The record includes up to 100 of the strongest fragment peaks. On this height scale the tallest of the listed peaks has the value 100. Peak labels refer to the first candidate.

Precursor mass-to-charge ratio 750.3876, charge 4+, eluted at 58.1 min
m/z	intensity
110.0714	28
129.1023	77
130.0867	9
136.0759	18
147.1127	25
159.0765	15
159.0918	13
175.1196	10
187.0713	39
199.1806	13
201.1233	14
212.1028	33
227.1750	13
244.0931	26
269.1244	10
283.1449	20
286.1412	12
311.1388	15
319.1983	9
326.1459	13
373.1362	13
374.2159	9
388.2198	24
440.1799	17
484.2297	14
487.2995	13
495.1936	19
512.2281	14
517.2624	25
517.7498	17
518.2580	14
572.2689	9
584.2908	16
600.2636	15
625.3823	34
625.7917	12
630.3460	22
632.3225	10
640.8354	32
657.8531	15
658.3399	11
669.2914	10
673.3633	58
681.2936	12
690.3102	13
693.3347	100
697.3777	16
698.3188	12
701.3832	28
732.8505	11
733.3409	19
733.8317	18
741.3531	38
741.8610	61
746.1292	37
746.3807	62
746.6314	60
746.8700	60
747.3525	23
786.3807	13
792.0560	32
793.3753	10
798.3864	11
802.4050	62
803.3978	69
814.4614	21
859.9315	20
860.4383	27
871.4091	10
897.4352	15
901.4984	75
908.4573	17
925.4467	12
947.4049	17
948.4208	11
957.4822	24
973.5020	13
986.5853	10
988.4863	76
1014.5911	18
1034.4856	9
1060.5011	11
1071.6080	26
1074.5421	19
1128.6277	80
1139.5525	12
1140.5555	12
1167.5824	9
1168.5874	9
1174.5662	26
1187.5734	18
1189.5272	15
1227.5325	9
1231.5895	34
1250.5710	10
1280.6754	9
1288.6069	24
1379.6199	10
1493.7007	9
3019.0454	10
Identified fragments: y1+ at 147.1127, y3+ at 319.1983, y8+ at 897.4352, y9+ at 1034.4856, y9++ at 517.7498, y11+ at 1250.5710, y11++ at 625.7917, y12+ at 1379.6199, y12++ at 690.3102, y14++ at 803.3978, y15++ at 859.9315, y17++ at 973.5020, y19++ at 1074.5421, y21++ at 1187.5734, y21+++ at 792.0560, y24+++ at 908.4573, y25+++ at 957.4822, b5+ at 625.3823, b10+ at 1167.5824, b10++ at 584.2908, b11+ at 1280.6754, b11++ at 640.8354, b12++ at 697.3777, y1-H2O+ at 129.1023, y1-NH3+ at 130.0867, y12-H2O++ at 681.2936, b11-NH3++ at 632.3225, precursor-NH3++++ at 746.1292, Imm-H at 110.0714, Imm-Y at 136.0759, precursor-NH3++++ iso1 at 746.3807, precursor-NH3++++ iso2 at 746.6314, y15++ iso1 at 860.4383, b10+ iso1 at 1168.5874
Suggested sequence: KFVIHPESN[+0.9840]NLIIIETDHNAYTEATK
Estimated confidence: 85%
Next best: KFVIHPESNN[+0.9840]LIIIETDHNAYTEATK [10%]
Localization is not certain.
Theoretical neutral mass: 2997.5084 Da
Error: +4.3 ppm
Bonds covered: 14 of 25
Protein match: Splicing factor 3B subunit 3 (Sf3b3, Q921M3)
Position in protein: 787-812
Species: Mus musculus
Measured neutral mass: 2997.521 Da
Residues the ladder does not order: V3-H5, P6-E7, S8-N9, T16-D17, N19-E23, A24-T25

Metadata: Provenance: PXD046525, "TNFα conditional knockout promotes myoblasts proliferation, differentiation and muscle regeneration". Organism(s): Mus musculus. Experimental condition: material: primary myoblasts; genotype: floxed control (Tnf flox); time: 2 days differentiation; extract: nuclear protein fraction. The proteins had been digested by trypsin. Instrument = Orbitrap Exploris 480; fragmentation = HCD.